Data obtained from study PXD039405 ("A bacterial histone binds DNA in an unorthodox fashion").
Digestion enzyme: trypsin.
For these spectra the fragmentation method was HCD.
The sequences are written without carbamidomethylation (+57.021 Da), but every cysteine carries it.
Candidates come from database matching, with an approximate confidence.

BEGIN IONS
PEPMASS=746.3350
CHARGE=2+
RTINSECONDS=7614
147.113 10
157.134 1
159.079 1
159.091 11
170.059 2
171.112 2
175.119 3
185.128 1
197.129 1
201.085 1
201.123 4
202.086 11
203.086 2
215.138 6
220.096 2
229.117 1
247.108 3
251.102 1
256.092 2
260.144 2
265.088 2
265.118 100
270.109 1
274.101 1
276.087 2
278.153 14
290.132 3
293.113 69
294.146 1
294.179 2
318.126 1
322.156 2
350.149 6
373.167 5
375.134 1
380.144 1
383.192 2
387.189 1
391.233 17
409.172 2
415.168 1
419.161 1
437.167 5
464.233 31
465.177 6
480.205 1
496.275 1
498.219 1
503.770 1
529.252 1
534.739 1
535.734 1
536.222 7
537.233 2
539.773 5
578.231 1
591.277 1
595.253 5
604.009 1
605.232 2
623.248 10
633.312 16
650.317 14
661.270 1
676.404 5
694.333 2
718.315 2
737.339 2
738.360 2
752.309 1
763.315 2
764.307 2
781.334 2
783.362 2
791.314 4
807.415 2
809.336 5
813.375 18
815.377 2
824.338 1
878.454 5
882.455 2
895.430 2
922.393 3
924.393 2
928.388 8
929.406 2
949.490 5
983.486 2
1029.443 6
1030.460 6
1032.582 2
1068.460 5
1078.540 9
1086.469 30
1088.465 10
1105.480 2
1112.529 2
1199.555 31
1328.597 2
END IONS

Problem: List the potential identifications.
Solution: YEIGTDYWWMK (confidence 0.99)

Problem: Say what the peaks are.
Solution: y1 at 147.113, imm W at 159.091, IG internal at 171.112, GTD-H2O internal at 256.092, y2-H2O at 260.144, a2 at 265.118, GTD internal at 274.101, y2 at 278.153, WM-CO internal at 290.132, b2 at 293.113, WM internal at 318.126, YW-CO internal at 322.156, YW internal at 350.149, WW internal at 373.167, TDY internal at 380.144, IGTD internal at 387.189, GTDY internal at 437.167, y3 at 464.233, DYW internal at 465.177, y8-H2O^2+ at 534.739, y9-H2O^2+ at 591.277, y4 at 650.317, y5 at 813.375, y7 at 1029.443, y8-H2O at 1068.460, y8 at 1086.469, y9 at 1199.555, y10 at 1328.597

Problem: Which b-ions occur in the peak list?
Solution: b2.

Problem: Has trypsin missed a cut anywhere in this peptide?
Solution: No, none.

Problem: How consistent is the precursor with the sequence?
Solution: Since the calculated m/z is 746.3343, the error works out to +0.9 ppm.